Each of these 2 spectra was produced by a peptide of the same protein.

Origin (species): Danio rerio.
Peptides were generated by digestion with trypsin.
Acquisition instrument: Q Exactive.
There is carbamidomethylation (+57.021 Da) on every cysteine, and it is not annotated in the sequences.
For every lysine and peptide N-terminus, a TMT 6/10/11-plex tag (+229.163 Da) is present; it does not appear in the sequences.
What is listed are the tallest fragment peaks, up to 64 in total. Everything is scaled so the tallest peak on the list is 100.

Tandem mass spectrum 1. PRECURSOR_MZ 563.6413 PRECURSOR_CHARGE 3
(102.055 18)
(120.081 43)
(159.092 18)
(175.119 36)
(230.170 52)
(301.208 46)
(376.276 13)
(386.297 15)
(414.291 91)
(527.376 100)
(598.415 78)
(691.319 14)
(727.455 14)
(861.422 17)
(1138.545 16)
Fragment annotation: 527.376 b3; 414.291 b2; 598.415 b4; 230.170 cleaved tag; 301.208 b1; 175.119 y1; 159.092 Imm-W; 102.055 Imm-E; 861.422 y7; 386.297 a2; 727.455 b5; 691.319 y5
Likeliest peptide: AILAETGLENSWR
ID confidence: almost certain, 99%

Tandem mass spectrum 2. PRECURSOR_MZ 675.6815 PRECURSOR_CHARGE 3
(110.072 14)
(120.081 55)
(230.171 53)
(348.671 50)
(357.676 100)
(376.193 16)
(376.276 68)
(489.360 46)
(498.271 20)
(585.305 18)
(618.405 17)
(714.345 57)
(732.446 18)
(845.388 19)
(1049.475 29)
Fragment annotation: 357.676 b4++; 376.276 y1; 714.345 b4; 120.081 Imm-F; 230.171 cleaved tag; 348.671 b4-H2O++; 489.360 y2; 1049.475 b7; 498.271 b2; 845.388 b5; 585.305 b3; 732.446 y4; 618.405 y3; 110.072 Imm-H
Likeliest peptide: MHSEMFGIMNEIK
ID confidence: almost certain, 99%

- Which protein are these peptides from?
  Alanine--glyoxylate aminotransferase (agxtb, Q6PHK4).

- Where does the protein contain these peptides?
  MHSEMFGIMNEIK (79-91), AILAETGLENSWR (308-320).

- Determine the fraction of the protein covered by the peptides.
  6% (26 of 423 residues).